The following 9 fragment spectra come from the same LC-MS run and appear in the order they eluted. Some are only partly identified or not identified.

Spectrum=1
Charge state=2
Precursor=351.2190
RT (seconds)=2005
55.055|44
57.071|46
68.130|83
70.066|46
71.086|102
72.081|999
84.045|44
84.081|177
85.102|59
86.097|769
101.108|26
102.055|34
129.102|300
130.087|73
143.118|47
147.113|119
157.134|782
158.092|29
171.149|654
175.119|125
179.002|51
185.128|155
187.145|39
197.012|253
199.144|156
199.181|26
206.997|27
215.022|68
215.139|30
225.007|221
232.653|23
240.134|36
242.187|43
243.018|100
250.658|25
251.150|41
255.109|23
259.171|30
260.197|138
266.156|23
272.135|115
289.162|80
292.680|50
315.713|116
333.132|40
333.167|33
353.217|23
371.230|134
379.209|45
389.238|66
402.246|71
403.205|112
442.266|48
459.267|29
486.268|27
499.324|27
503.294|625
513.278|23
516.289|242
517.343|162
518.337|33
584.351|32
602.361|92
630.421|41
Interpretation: no peptide assigned

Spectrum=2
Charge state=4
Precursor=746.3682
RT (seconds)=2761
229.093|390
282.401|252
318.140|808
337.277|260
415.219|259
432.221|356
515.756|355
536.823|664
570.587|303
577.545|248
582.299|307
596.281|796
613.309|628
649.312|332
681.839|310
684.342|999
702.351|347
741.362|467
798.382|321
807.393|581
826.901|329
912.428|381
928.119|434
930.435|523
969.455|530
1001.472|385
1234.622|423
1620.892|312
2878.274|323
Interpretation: unknown

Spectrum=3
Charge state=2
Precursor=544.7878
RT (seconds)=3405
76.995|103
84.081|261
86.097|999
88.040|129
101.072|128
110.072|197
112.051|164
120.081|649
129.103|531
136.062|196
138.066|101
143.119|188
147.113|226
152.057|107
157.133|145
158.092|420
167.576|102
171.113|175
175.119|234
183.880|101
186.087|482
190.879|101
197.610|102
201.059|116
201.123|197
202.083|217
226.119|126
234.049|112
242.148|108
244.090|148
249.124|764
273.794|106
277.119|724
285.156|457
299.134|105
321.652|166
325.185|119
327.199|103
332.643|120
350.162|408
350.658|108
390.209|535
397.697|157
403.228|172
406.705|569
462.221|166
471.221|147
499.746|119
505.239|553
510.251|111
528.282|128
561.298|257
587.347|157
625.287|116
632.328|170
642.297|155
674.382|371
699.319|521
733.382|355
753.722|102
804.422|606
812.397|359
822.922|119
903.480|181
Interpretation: unknown

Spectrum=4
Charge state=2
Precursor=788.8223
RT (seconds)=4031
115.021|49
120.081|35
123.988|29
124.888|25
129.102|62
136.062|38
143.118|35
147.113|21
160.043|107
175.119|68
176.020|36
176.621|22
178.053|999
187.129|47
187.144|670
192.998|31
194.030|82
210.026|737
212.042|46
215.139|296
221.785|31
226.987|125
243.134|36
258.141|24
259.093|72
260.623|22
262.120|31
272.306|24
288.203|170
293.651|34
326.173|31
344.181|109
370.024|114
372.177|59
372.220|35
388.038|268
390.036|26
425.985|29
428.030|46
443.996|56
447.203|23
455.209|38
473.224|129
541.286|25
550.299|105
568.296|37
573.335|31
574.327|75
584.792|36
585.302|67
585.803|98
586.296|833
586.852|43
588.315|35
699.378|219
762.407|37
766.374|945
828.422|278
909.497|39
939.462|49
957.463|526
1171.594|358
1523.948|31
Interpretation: no reliable match

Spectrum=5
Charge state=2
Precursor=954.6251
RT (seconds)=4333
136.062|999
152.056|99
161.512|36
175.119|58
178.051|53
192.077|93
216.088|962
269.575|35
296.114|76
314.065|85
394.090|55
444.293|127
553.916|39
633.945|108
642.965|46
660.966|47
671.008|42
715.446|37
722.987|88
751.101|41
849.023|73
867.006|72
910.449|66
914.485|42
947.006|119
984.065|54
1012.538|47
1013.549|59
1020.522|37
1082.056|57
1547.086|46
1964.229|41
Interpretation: no peptide assigned

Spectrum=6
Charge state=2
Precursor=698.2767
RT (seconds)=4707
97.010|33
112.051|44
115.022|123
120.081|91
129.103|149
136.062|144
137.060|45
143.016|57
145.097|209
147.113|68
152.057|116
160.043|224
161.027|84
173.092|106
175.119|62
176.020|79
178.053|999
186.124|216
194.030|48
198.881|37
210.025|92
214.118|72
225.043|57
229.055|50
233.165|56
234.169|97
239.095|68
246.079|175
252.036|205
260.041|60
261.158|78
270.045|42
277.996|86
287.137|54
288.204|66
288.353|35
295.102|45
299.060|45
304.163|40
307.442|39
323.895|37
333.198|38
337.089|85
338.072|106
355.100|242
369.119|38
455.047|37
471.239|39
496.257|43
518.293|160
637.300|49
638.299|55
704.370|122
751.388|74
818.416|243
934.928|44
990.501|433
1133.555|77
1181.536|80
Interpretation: unassigned

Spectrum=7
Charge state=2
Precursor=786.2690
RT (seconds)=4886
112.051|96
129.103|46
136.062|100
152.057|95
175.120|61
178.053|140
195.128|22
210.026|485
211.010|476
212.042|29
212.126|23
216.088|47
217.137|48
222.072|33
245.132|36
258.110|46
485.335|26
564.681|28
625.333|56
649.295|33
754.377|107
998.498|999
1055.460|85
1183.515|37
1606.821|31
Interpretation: unidentified

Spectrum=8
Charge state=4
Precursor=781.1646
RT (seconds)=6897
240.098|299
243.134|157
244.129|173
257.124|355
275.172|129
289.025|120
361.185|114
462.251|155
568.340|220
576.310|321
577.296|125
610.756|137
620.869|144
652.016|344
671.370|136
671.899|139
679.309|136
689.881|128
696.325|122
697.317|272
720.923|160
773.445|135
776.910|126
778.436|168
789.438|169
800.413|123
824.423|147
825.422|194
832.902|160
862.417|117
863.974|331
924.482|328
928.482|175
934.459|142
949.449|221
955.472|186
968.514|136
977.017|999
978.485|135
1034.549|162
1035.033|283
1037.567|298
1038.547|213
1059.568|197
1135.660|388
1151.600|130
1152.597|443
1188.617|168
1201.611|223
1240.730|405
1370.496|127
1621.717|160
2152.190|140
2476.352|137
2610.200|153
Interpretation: unknown

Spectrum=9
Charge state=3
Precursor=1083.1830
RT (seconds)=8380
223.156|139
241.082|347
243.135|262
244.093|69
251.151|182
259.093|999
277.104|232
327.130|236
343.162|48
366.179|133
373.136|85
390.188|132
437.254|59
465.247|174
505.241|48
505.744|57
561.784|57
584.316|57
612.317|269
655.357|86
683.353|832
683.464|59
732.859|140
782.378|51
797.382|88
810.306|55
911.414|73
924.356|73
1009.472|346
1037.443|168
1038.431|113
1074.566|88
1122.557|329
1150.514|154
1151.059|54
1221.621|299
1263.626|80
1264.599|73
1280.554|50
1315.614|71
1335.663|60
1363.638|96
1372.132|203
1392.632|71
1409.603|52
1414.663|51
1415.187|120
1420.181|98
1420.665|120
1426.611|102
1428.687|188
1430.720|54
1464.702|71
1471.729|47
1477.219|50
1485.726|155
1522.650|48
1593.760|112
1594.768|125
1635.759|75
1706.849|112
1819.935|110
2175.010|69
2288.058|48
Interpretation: unidentified
A peptide near this m/z would explain some peaks: HIDVFAPNDIVNEELINNDHVDDNLIEE (3+, m/z 1082.52): b2 251.151; y2 277.104; b3 366.179; y3 390.188; b4 465.247; b5 612.317; b6 683.353; b9 1009.472; b10 1122.557; b11 1221.621; b12 1335.663; y12 1426.611; b13 1464.702; b14 1593.760; b15 1706.849

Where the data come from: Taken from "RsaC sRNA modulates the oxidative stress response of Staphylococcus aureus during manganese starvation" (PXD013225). The sample comes from Staphylococcus aureus. Recorded for this sample: material: cytoplasmic proteins; method: label-free nanoLC-MS/MS. Enzymatic digestion was performed using trypsin.